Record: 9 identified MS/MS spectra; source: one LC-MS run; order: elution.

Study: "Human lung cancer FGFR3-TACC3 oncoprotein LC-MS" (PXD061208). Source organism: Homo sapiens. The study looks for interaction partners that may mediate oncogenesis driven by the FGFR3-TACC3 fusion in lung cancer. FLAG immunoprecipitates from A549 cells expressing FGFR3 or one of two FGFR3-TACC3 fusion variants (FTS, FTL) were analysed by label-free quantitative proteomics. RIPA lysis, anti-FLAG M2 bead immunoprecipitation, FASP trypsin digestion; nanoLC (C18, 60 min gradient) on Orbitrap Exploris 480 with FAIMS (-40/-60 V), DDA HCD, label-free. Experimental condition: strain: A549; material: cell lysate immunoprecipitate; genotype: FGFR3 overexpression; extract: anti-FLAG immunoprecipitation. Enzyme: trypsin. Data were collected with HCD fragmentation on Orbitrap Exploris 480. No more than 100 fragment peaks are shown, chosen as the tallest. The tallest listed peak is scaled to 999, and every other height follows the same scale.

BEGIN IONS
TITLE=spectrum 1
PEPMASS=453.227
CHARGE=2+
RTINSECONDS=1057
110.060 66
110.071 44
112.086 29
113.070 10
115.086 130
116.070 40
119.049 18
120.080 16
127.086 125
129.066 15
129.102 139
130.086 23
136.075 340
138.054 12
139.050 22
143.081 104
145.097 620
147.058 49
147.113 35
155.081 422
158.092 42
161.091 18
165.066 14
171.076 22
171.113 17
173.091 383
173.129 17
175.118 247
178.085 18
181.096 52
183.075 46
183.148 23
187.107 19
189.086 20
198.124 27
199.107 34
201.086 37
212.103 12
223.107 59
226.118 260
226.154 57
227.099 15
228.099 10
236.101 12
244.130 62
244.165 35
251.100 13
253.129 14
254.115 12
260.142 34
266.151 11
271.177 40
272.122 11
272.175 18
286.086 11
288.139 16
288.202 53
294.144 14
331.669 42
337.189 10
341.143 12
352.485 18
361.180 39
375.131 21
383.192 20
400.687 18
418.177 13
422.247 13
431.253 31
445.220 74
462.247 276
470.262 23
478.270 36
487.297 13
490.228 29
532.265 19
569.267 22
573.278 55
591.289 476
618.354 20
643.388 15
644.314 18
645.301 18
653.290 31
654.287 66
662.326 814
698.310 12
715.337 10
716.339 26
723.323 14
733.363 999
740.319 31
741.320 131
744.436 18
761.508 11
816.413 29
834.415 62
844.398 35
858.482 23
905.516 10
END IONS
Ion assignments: 733.36 -> y6, 662.33 -> y5, 145.10 -> a2, 591.29 -> y4, 155.08 -> b2-H2O, 173.09 -> b2, 462.25 -> y3, 226.12 -> b3-H2O, 175.12 -> y1, 115.09 -> internal AA-CO, 143.08 -> internal AA, 445.22 -> y3-NH3, 834.42 -> y7, 244.13 -> b3, 573.28 -> y4-H2O, 288.20 -> y2, 183.08 -> internal AE-H2O, 158.09 -> y1-NH3, 331.67 -> y5^2, 271.18 -> y2-NH3, 201.09 -> internal AE, 112.09 -> imm(R-NH3), 716.34 -> y6-NH3, 375.13 -> internal AEC[+71.0371], 644.31 -> y5-H2O, 645.30 -> y5-NH3, 272.12 -> internal AAE
Potential peptides:
* ATAAEC[+71.0371]LR 0.90

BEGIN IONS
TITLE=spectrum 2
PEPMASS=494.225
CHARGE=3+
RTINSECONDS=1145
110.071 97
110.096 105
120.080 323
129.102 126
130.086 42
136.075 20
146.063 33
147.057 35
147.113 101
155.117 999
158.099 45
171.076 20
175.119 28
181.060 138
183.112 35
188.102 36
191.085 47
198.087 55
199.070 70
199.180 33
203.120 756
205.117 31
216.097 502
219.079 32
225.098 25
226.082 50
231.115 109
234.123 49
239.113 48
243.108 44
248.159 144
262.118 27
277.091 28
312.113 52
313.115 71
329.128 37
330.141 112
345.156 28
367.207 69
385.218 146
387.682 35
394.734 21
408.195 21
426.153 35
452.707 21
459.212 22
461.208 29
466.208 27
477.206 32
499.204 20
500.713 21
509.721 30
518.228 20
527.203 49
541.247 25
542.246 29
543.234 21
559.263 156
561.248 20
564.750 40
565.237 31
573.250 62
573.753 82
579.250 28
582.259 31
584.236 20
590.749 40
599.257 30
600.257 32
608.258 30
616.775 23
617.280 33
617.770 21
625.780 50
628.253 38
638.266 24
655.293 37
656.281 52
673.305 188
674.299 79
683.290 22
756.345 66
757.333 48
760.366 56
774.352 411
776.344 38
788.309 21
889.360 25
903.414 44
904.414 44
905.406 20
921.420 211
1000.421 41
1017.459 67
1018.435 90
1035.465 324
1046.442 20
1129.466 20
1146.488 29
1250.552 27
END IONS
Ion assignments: 203.12 -> a2, 216.10 -> internal SQ, 774.35 -> y6, 1035.47 -> y8, 120.08 -> imm(F), 921.42 -> y7, 673.31 -> y5, 559.26 -> y4, 385.22 -> y3, 248.16 -> y2, 129.10 -> y1-H2O, 330.14 -> internal SQN, 231.12 -> b2, 147.11 -> y1, 110.07 -> imm(H), 1018.44 -> y8-NH3, 573.75 -> y9-NH3^2, 367.21 -> y3-H2O, 1017.46 -> y8-H2O, 756.35 -> y6-H2O, 198.09 -> internal SQ-H2O, 312.11 -> internal C[+71.0371]H, 656.28 -> y5-NH3, 625.78 -> y10^2, 527.20 -> internal TNC[+71.0371]H, 234.12 -> internal NF-CO, 757.33 -> y6-NH3, 239.11 -> internal HT, 191.09 -> internal MS-CO, 904.41 -> y7-H2O M+1, 243.11 -> internal QN, 903.41 -> y7-H2O, 130.09 -> y1-NH3, 655.29 -> y5-H2O, 188.10 -> internal SQ-CO, 426.15 -> internal NC[+71.0371]H, 387.68 -> y6^2, 617.28 -> y10-H2O^2 M+1, 219.08 -> internal MS, 477.21 -> internal SQNF, 582.26 -> y9^2, 608.26 -> b10-H2O^2, 509.72 -> y8-NH3^2, 1146.49 -> y9-NH3, 1250.55 -> y10, 262.12 -> internal NF, 541.25 -> y4-H2O, 616.78 -> y10-H2O^2
Potential peptides:
* VMSQNFTNC[+71.0371]HTK 0.90

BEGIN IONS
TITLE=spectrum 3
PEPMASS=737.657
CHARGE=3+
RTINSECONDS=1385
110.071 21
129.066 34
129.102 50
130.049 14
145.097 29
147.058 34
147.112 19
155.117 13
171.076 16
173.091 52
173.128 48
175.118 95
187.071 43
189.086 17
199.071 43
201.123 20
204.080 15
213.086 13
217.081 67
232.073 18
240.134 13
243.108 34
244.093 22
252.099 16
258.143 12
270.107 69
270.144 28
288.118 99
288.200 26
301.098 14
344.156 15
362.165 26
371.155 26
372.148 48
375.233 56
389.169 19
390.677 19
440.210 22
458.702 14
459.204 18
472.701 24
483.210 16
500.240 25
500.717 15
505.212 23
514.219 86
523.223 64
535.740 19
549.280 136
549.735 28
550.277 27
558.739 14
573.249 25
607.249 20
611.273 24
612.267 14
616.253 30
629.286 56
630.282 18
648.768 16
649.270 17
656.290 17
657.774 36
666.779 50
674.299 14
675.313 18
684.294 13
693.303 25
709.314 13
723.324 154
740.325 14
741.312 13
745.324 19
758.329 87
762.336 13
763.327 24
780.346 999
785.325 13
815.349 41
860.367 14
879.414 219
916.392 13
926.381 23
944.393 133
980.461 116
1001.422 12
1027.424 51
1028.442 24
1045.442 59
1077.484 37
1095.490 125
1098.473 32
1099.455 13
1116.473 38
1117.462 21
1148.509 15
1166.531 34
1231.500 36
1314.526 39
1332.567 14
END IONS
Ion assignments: 780.35 -> y6, 879.41 -> y7, 723.32 -> y5, 549.28 -> y4, 944.39 -> b9, 1095.49 -> y9, 980.46 -> y8, 288.12 -> internal GET, 175.12 -> y1, 758.33 -> b7, 514.22 -> b10-H2O^2, 270.11 -> internal GET-H2O, 217.08 -> internal DT, 523.22 -> b10^2, 1045.44 -> b10, 375.23 -> y3, 629.29 -> b6, 173.09 -> internal TA, 1027.42 -> b10-H2O, 666.78 -> b13^2, 372.15 -> b4, 173.13 -> internal TV-CO, 199.07 -> internal DT-H2O, 187.07 -> internal EG, 815.35 -> b8, 1314.53 -> b13-H2O, 1116.47 -> b11, 1077.48 -> y9-H2O, 1231.50 -> b12, 657.77 -> b13-H2O^2, 129.07 -> b2, 1166.53 -> y10, 243.11 -> b3, 1098.47 -> b11-H2O, 616.25 -> b12^2, 145.10 -> internal TA-CO, 549.74 -> b11-H2O^2, 371.16 -> b7-NH3^2, 362.17 -> y5^2, 288.20 -> y2, 500.24 -> b5, 763.33 -> y6-NH3, 611.27 -> b6-H2O, 472.70 -> b9^2, 926.38 -> b9-H2O, 440.21 -> y7^2, 244.09 -> internal NE, 607.25 -> b12-H2O^2, 201.12 -> internal TV, 390.68 -> y6^2, 232.07 -> internal GC[+71.0371], 189.09 -> internal DT-CO, 1148.51 -> y10-H2O, 344.16 -> a4, 204.08 -> internal GC[+71.0371]-CO, 612.27 -> b6-NH3, 1332.57 -> b13, 740.33 -> b7-H2O, 558.74 -> b11^2, 1099.46 -> b11-NH3, 741.31 -> b7-NH3, 916.39 -> a9, 762.34 -> y6-H2O, 240.13 -> internal EK-H2O, 258.14 -> internal EK
Potential peptides:
* AGNEKEEGETADTVGC[+71.0371]C[+71.0371]SLR 0.90

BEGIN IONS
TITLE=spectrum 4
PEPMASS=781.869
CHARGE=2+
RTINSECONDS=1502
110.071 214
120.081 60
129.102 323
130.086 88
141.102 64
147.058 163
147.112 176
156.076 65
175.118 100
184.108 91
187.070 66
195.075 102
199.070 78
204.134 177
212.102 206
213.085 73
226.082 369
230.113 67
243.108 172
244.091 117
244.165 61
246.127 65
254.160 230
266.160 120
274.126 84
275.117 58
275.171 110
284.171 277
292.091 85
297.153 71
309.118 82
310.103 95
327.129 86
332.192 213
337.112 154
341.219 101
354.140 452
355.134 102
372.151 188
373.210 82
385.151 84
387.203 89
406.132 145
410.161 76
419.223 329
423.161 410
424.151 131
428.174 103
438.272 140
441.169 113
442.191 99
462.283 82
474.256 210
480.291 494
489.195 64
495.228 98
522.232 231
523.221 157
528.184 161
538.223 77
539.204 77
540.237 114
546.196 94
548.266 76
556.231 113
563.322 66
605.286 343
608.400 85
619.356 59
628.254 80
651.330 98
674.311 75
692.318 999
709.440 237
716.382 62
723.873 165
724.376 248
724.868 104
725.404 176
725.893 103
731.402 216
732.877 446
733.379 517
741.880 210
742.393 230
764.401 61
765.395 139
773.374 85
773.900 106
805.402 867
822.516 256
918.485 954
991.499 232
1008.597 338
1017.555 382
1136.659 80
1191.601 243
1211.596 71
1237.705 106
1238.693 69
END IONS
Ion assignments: 692.32 -> y8, 918.49 -> y10, 805.40 -> y9, 354.14 -> b3-H2O, 1017.56 -> y11, 226.08 -> b2-H2O, 605.29 -> y7, 419.22 -> y5, 129.10 -> y1-H2O, 1191.60 -> y12, 332.19 -> y4, 372.15 -> b3, 204.13 -> y2, 147.11 -> y1, 528.18 -> b4-H2O, 244.09 -> b2, 275.17 -> y3, 651.33 -> y13-H2O^2, 546.20 -> b4, 387.20 -> internal C[+71.0371]VI, 130.09 -> y1-NH3, 548.27 -> y6, 674.31 -> y8-H2O
Potential peptides:
* ENQC[+71.0371]VIISGESGAGK 0.90

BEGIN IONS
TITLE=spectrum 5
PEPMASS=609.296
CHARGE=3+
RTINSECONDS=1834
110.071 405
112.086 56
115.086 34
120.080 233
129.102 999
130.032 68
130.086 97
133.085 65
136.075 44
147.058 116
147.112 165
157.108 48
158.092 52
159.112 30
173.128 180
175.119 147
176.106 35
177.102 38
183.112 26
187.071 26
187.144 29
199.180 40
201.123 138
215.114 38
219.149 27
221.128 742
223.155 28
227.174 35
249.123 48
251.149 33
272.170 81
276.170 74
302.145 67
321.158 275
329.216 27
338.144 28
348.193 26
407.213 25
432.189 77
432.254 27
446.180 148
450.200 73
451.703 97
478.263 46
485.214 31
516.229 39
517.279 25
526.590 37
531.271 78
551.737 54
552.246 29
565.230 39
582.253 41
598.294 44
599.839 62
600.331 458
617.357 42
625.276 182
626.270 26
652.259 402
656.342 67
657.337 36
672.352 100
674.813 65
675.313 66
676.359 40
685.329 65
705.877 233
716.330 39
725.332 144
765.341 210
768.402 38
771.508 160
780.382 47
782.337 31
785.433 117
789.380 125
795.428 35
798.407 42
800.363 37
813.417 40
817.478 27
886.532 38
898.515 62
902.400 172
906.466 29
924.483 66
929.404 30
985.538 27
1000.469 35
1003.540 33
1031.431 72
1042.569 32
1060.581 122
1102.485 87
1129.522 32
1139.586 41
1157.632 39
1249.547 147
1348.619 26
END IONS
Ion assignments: 129.10 -> y1-H2O, 221.13 -> a2, 110.07 -> imm(H), 652.26 -> y5, 321.16 -> y2, 120.08 -> imm(F), 765.34 -> y6, 625.28 -> y10^2, 173.13 -> internal TV-CO, 902.40 -> y7, 147.11 -> y1, 1249.55 -> y10, 725.33 -> y12^2, 201.12 -> internal TV, 789.38 -> y13^2, 130.09 -> y1-NH3, 451.70 -> y7^2, 1102.49 -> y9, 531.27 -> b9^2, 432.19 -> y3-H2O, 276.17 -> internal FK, 450.20 -> y3, 1031.43 -> y8, 675.31 -> y11^2 M+1, 924.48 -> b8, 674.81 -> y11^2, 551.74 -> y9^2, 249.12 -> b2, 780.38 -> y13-H2O^2, 478.26 -> b4, 716.33 -> y12-H2O^2, 516.23 -> y8^2, 565.23 -> y4, 526.59 -> y13^3, 795.43 -> b7, 251.15 -> internal HI, 485.21 -> internal FAEH, 906.47 -> b8-H2O, 223.16 -> internal HI-CO, 338.14 -> internal AEH, 329.22 -> internal KTV, 183.11 -> internal TV-H2O, 348.19 -> internal TVF, 1348.62 -> y11
Potential peptides:
* TFKTVFAEHISDEC[+71.0371]K 0.90

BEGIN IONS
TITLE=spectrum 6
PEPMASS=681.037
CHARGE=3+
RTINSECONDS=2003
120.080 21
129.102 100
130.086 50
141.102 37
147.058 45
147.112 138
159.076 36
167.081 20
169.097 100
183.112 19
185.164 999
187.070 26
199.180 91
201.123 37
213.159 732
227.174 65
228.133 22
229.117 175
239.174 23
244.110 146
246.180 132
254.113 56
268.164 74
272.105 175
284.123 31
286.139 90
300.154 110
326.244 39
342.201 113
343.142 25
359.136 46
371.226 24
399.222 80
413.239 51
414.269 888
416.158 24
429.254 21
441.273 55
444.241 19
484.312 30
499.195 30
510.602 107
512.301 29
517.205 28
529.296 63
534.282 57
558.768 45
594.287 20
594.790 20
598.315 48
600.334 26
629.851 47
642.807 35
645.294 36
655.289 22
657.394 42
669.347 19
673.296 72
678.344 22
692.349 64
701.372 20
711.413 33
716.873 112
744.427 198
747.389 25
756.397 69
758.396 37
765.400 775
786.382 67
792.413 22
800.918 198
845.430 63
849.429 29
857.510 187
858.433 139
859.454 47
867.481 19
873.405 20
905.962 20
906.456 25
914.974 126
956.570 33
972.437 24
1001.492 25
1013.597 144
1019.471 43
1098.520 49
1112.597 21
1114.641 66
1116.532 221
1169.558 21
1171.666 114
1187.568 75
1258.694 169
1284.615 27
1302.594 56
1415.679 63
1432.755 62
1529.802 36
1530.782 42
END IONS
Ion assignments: 185.16 -> a2, 414.27 -> y4, 765.40 -> y15^2, 213.16 -> b2, 744.43 -> y7, 800.92 -> y16^2, 857.51 -> y8, 229.12 -> internal LD, 272.11 -> internal PC[+71.0371], 1258.69 -> y13, 244.11 -> internal PC[+71.0371]-CO, 1013.60 -> y10, 858.43 -> y17^2, 147.11 -> y1, 246.18 -> y2, 914.97 -> y18^2, 1171.67 -> y12, 342.20 -> internal LLD, 716.87 -> y14^2, 300.15 -> internal LDA, 169.10 -> internal AP, 129.10 -> y1-H2O, 199.18 -> internal LL-CO, 268.16 -> internal PAV, 756.40 -> y15-H2O^2, 1114.64 -> y11, 227.17 -> internal LL, 529.30 -> y5, 441.27 -> b4, 413.24 -> internal LLDA, 130.09 -> y1-NH3, 629.85 -> y13^2, 359.14 -> internal PC[+71.0371]S, 657.39 -> y6, 326.24 -> b3, 141.10 -> internal AP-CO, 201.12 -> internal IS, 1529.80 -> y15, 159.08 -> internal GT, 956.57 -> y9, 284.12 -> internal DAP, 484.31 -> a5, 512.30 -> b5, 849.43 -> y17-H2O^2, 517.21 -> internal PC[+71.0371]SGT, 187.07 -> internal DA, 906.46 -> y18-NH3^2, 343.14 -> internal APC[+71.0371], 416.16 -> internal PC[+71.0371]SG, 371.23 -> internal TGVI, 792.41 -> y16-NH3^2, 429.25 -> y8^2, 905.96 -> y18-H2O^2, 183.11 -> internal IS-H2O, 444.24 -> internal ISKD
Potential peptides:
* VLLDAPC[+71.0371]SGTGVISKDPAVK 0.90

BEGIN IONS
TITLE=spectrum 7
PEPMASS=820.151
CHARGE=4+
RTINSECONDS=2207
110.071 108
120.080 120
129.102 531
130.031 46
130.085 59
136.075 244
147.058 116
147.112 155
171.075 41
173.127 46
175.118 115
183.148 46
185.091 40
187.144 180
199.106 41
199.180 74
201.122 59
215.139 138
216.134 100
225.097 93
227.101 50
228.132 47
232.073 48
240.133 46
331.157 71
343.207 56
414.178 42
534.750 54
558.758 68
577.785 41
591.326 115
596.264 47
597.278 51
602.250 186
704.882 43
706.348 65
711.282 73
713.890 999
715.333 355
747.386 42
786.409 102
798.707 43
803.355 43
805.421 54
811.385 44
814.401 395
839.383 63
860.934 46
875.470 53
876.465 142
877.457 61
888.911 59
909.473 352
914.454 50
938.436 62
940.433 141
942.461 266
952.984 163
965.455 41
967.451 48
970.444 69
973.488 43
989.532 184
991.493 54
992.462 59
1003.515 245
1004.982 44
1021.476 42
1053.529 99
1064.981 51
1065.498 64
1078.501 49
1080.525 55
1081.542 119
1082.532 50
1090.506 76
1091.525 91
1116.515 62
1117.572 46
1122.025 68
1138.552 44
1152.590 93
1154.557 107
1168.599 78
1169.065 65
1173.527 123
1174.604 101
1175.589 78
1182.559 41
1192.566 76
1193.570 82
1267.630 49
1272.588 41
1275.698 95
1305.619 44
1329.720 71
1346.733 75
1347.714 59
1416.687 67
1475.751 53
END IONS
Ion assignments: 814.40 -> b7, 715.33 -> b6, 909.47 -> y18^2, 942.46 -> b8, 1003.52 -> y20^2, 602.25 -> b5, 989.53 -> y9, 952.98 -> y19^2, 876.47 -> y8, 1173.53 -> b10, 120.08 -> imm(F), 1081.54 -> y22^2, 175.12 -> y1, 591.33 -> y5, 786.41 -> a7, 1275.70 -> y12, 1192.57 -> b23-H2O^2, 1346.73 -> y13, 1329.72 -> y13-NH3, 558.76 -> b9^2, 706.35 -> y6, 1116.52 -> b9, 343.21 -> y3, 805.42 -> y7, 860.93 -> y17^2, 1272.59 -> b11
Potential peptides:
* RQDSDLVQC[+71.0371]GVTSPSSAEATGKLAVDTFPAR 0.90

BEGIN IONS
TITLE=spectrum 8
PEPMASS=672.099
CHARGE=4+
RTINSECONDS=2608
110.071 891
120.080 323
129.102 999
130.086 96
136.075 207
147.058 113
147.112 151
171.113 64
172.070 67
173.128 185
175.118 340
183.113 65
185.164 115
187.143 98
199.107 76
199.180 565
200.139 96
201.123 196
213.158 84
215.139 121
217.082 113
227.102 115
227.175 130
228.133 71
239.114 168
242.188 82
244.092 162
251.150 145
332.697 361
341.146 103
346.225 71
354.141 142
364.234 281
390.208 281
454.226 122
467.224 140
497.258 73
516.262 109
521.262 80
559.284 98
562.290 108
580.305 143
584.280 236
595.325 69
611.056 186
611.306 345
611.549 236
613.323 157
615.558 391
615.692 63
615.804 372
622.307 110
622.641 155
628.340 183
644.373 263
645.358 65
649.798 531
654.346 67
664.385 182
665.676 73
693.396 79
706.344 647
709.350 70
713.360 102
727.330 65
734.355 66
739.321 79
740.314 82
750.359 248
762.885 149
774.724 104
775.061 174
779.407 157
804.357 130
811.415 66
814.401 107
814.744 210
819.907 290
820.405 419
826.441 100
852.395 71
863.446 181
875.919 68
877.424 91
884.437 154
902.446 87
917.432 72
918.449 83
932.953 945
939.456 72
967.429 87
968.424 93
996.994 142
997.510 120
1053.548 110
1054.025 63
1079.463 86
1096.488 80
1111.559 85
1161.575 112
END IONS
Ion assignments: 932.95 -> y15^2, 110.07 -> imm(H), 706.34 -> y11^2, 199.18 -> a2, 649.80 -> y10^2, 820.41 -> y20^3, 615.56 -> y20^4, 615.80 -> y20^4 M+1, 332.70 -> y5^2, 175.12 -> y1, 819.91 -> y13^2, 390.21 -> y6^2, 364.23 -> b3, 584.28 -> y9^2, 136.08 -> imm(Y), 664.39 -> y5, 775.06 -> y19^3 M+1, 239.11 -> internal HT, 244.09 -> internal EN, 779.41 -> y6, 622.64 -> y15^3 M+1, 884.44 -> y14^2, 762.89 -> y12^2, 251.15 -> internal IH, 580.31 -> b5, 996.99 -> y16^2, 354.14 -> internal HTD, 467.22 -> internal IHTD, 227.18 -> b2, 454.23 -> internal PENI, 227.10 -> internal PE, 217.08 -> internal TD, 1161.58 -> y19^2, 1053.55 -> y17^2, 622.31 -> y15^3, 562.29 -> b5-H2O, 774.72 -> y19^3, 341.15 -> internal PEN, 200.14 -> internal NI-CO, 877.42 -> y7-NH3, 242.19 -> internal IK, 693.40 -> b6, 199.11 -> internal PE-CO, 497.26 -> y8^2, 228.13 -> internal NI, 346.23 -> b3-H2O, 875.92 -> y14-NH3^2
Potential peptides:
* IIHTDIKPENILMC[+71.0371]VDDAYVRR 0.90

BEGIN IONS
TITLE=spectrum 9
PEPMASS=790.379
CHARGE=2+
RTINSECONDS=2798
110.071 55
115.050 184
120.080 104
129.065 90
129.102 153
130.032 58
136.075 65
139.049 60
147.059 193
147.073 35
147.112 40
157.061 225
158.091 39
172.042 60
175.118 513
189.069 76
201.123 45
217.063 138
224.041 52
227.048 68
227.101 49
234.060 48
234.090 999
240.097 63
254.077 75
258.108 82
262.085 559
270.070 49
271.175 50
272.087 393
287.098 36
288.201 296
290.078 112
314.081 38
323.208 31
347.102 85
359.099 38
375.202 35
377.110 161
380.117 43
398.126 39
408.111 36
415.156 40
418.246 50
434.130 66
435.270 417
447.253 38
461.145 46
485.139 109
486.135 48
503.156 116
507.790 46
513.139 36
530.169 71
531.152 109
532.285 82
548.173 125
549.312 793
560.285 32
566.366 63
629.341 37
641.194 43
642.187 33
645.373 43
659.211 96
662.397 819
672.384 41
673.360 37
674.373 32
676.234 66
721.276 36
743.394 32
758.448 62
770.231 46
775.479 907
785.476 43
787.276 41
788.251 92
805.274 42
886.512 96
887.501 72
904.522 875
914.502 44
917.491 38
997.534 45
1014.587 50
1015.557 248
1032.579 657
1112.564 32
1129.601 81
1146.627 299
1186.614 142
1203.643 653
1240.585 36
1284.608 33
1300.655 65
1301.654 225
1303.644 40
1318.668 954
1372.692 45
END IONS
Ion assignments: 234.09 -> a2, 1318.67 -> y11, 775.48 -> y6, 904.52 -> y7, 662.40 -> y5, 549.31 -> y4, 1032.58 -> y8, 1203.64 -> y10, 262.09 -> b2, 175.12 -> y1, 435.27 -> y3, 1146.63 -> y9, 288.20 -> y2, 1015.56 -> y8-NH3, 1301.65 -> y11-NH3, 377.11 -> b3, 1186.61 -> y10-NH3, 548.17 -> b5, 290.08 -> internal C[+71.0371]D, 531.15 -> b5-NH3, 120.08 -> imm(F), 886.51 -> y7-H2O, 659.21 -> b6-NH3, 788.25 -> b7-NH3, 347.10 -> internal C[+71.0371]DG, 258.11 -> internal QE, 532.29 -> y4-NH3, 1129.60 -> y9-NH3, 887.50 -> y7-NH3, 530.17 -> b5-H2O, 676.23 -> b6, 434.13 -> b4, 1300.66 -> y11-H2O, 240.10 -> internal QE-H2O, 758.45 -> y6-NH3, 271.18 -> y2-NH3, 418.25 -> y3-NH3, 461.15 -> internal C[+71.0371]DGN, 507.79 -> y8-H2O^2, 645.37 -> y5-NH3, 805.27 -> b7, 415.16 -> internal DGNQ, 158.09 -> y1-NH3, 359.10 -> b3-H2O, 287.10 -> internal DGN, 375.20 -> internal LNF
Potential peptides:
* SC[+71.0371]DGNQELLNFLR 0.90